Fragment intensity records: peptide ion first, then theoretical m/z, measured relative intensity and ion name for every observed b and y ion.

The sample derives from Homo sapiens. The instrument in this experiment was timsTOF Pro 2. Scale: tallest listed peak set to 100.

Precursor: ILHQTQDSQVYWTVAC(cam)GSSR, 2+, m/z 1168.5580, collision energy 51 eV
349.1830	100	y3
364.2343	98	b3
406.2045	64	y4
566.2351	52	y5
637.2722	69	y6
836.4261	58	b7
837.3883	8	y8
1023.4677	58	y9
1051.5167	45	b9
1150.5851	72	b10
1186.5310	47	y10
1285.5994	86	y11
1413.6580	35	y12
1499.7278	42	b12

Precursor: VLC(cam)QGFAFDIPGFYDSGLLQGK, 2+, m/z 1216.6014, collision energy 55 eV
204.1343	54	y2
332.1928	45	y3
373.1904	68	b3
445.2769	59	y4
501.2490	40	b4
558.2704	97	b5
615.3824	18	y6
702.4145	100	y7
705.3389	65	b6
776.3760	60	b7
817.4414	55	y8
923.4444	62	b8
980.5048	47	y9
1038.4713	42	b9
1151.5554	82	b10
1184.5946	48	y11
1248.6082	52	b11
1281.6473	82	y12
1394.7314	29	y13
1452.6980	38	b13
1509.7584	43	y14
1656.8268	11	y15

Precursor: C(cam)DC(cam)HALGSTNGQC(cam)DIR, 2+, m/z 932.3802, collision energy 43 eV
573.1544	57	b4
644.1915	100	b5
748.3406	48	y6
814.2971	34	b7
901.3291	42	b8
1107.4847	28	y10
1291.6060	36	y12

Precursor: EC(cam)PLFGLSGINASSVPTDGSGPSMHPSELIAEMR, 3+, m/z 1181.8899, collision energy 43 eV
500.2173	34	b4
506.2391	38	y4
619.3232	30	y5
647.2858	28	b5
704.3073	27	b6
749.3630	21	y13++
777.8738	36	y14++
817.3913	52	b7
904.4233	41	b8
961.4448	17	b9
1006.4642	34	y19++
1045.5347	20	y9
1055.9984	41	y20++
1182.5936	100	y10
1235.5704	35	y24++
1313.6340	44	y11
1320.6233	40	y26++
1364.1393	51	y27++
1420.6813	8	y28++
1532.7413	17	b15

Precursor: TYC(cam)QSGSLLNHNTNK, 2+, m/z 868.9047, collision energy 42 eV
362.2034	33	y3
476.2463	58	y4
553.2075	100	b4
613.3052	66	y5
640.2396	25	b5
727.3482	37	y6
840.4323	35	y7
953.5163	61	y8
1097.5698	44	y10
1312.6604	30	y12

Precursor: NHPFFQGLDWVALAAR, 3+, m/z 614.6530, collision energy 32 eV
246.1561	27	y2
349.1619	41	b3
386.1823	60	b6++
430.2773	28	y4
496.2303	45	b4
501.3144	100	y5
600.3828	27	y6
643.2987	46	b5
771.3573	36	b6
786.4621	46	y7
828.3787	61	b7
901.4890	59	y8
941.4628	37	b8
1056.4897	30	b9
1199.6531	29	y11

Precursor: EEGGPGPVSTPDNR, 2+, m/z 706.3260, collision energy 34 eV
259.0925	55	b2
501.2416	82	y4
527.2096	33	b6
602.2892	54	y5
689.3213	100	y6
723.3308	22	b8
788.3897	21	y7
885.4424	79	y8
942.4639	45	y9
1096.5382	20	y11

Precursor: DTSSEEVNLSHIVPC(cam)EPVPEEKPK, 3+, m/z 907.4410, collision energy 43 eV
217.0819	35	b2
304.1139	18	b3
391.1460	23	b4
462.2635	31	y8++
501.3031	22	y4
520.1885	31	b5
526.7848	36	y9++
600.2624	38	b11++
606.8001	20	y10++
630.3457	15	y5
649.2311	20	b6
655.3265	100	y11++
656.8044	80	b12++
704.8607	22	y12++
706.3386	11	b13++
727.3985	59	y6
748.2996	27	b7
754.8650	10	b14++
826.4669	21	y7
829.9322	32	y14++
834.8803	30	b15++
862.3425	17	b8
923.5197	43	y8
929.9902	20	y16++
975.4266	22	b9
987.0117	26	y17++
1036.5459	10	y18++
1052.5623	13	y9
1062.4586	2	b10
1101.0671	2	y19++
1165.5885	30	y20++
1199.5175	24	b11
1209.1045	31	y21++
1212.5929	48	y10
1252.6205	52	y22++
1309.6456	60	y11
1312.6016	17	b12
1408.7141	19	y12
1411.6699	25	b13
1521.7981	15	y13

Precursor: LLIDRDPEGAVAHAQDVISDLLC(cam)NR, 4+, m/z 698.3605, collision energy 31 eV
449.1925	27	y3
455.2864	51	b4
562.2766	46	y4
675.3607	64	y5
694.3701	46	b13++
726.4145	24	b6
729.8886	34	b14++
770.8805	71	y13++
790.3876	51	y6
851.4314	100	b16++
877.4196	65	y7
900.9656	71	b17++
957.5076	32	b18++
990.5037	43	y8
1001.0236	61	b19++
1058.5371	68	b20++
1089.5721	55	y9

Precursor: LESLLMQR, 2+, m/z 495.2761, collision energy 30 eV
330.1660	35	b3
434.2180	38	y3
443.2500	50	b4
547.3021	100	y4
660.3862	36	y5
687.3746	24	b6
747.4182	44	y6
876.4608	74	y7

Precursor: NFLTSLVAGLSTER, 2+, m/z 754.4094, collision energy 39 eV
262.1186	23	b2
375.2027	52	b3
405.2092	17	y3
476.2504	35	b4
492.2412	16	y4
563.2824	17	b5
605.3253	14	y5
662.3468	100	y6
676.3665	32	b6
733.3839	69	y7
775.4349	9	b7
832.4523	74	y8
945.5364	52	y9
1032.5684	57	y10
1133.6161	41	y11
1246.7002	43	y12

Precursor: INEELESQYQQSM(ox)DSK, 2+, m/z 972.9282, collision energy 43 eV
349.1718	24	y3
486.2195	100	b4
496.2072	50	y4
583.2392	39	y5
599.3035	21	b5
711.2978	43	y6
728.3461	38	b6
815.3781	42	b7
839.3564	24	y7
943.4367	52	b8
1002.4197	32	y8
1130.4783	69	y9
1217.5103	36	y10
1346.5529	19	y11
1459.6370	40	y12

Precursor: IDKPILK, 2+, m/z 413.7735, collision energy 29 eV
260.1969	89	y2
357.2133	20	b3
373.2809	34	y3
454.2660	35	b4
470.3337	100	y4
567.3501	45	b5
598.4286	43	y5
680.4341	57	b6
713.4556	89	y6